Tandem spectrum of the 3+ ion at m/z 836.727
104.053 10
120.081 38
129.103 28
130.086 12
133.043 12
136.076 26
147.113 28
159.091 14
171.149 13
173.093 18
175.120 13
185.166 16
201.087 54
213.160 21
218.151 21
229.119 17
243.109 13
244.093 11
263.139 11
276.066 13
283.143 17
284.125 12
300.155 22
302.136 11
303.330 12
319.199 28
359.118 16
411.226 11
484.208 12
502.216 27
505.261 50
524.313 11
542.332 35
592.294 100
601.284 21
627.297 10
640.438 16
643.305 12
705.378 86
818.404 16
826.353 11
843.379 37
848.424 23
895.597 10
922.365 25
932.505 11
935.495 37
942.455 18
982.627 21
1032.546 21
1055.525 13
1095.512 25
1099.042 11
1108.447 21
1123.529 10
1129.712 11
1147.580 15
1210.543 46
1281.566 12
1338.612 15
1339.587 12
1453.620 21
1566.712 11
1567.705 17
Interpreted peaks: 104.053 [immonium M], 129.103 [y1-H2O], 130.086 [y1-NH3], 133.043 [immonium C(cam)], 147.113 [y1], 173.093 [a2], 185.166 [internal VL-CO], 201.087 [b2], 213.160 [internal VL], 218.151 [y2], 229.119 [internal EV], 243.109 [internal GNA], 244.093 [internal DGA], 276.066 [internal DC(+57.02)], 284.125 [internal VSD-H2O], 300.155 [b3], 302.136 [internal VSD], 319.199 [y3], 359.118 [internal DGAD], 484.208 [b5-H2O], 502.216 [b5], 505.261 [y5], 592.294 [y6], 601.284 [b6], 705.378 [y7], 818.404 [y8-H2O], 826.353 [b9-NH3], 843.379 [b9], 935.495 [y9], 942.455 [b10], 1055.525 [b11], 1095.512 [y10], 1210.543 [y11], 1281.566 [y12], 1338.612 [y13], 1453.620 [y14], 1566.712 [y15], 1567.705 [y15 13C]
Candidates:
#1 AEVSDVGNAVLDGADC(+57.02)VMLSGETAK | 0.99
Modified residues: carbamidomethylation on C16 | Chemical formula: C102H170N28O41S2 | Share of listed intensity explained: 69% | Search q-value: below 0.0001 | Stretches of unproven order: A1-E2, S4-D5, G7-A9, V17-M18, G21-E22

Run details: Enzyme: trypsin. Frag. method: HCD.